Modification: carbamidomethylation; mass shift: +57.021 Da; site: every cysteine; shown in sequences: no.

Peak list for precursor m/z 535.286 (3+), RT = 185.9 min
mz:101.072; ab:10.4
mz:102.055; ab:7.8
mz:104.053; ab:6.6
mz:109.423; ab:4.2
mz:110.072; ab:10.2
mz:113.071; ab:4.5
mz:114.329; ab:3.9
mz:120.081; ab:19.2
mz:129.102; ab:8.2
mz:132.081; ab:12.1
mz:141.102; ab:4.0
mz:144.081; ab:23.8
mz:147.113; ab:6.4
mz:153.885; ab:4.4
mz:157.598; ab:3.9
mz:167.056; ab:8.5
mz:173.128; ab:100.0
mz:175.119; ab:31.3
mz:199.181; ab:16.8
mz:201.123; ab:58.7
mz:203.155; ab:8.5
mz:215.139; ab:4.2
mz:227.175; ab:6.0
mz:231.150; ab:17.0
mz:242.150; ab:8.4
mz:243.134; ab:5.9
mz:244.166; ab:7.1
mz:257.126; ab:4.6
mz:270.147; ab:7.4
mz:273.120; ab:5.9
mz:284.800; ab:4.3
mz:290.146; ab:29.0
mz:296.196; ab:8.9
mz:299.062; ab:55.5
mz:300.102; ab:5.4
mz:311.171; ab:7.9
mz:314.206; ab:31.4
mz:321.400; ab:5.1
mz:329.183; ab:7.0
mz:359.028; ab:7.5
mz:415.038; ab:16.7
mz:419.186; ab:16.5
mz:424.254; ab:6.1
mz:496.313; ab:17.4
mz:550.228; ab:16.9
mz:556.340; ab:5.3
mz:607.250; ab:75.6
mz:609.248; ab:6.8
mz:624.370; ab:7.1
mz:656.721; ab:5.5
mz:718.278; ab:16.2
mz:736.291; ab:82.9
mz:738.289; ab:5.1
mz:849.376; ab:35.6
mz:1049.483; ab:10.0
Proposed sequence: SILLQSLIEGMEDR
Reliability: almost certain, 99%
Alternatives: none found
Formula: C68H118N18O24S
Share of listed intensity explained: 67%
Cleavages seen: 10 of 13
Neutral mass: 1602.836 Da
Residues whose order the peaks leave open: S1-I2, L4-Q5, S6-L7
Fragment annotation: 175.119 y1, 290.146 y2, 419.186 y3, 550.228 y4, 607.250 y5, 736.291 y6, 849.376 y7, 1049.483 y9, 201.123 b2, 314.206 b3, 273.120 y2-NH3, 718.278 y6-H2O, 296.196 b3-H2O, 624.370 b6-H2O, 173.128 a2, 199.181 IL-CO internal, 215.139 IE-CO internal, 227.175 IL internal, 242.150 LQ internal, 243.134 IE internal, 311.171 LQS-H2O internal, 329.183 LQS internal, 101.072 imm Q, 102.055 imm E, 104.053 imm M

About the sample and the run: Source species: Homo sapiens. Recorded for this sample: material: prostate tissue, FFPE radical prostatectomy; extract: whole cell protein extract, FASP digest; method: super-SILAC spike-in, SAX fractionation, Q Exactive. The sample was digested using trypsin. MS/MS fragmentation: HCD.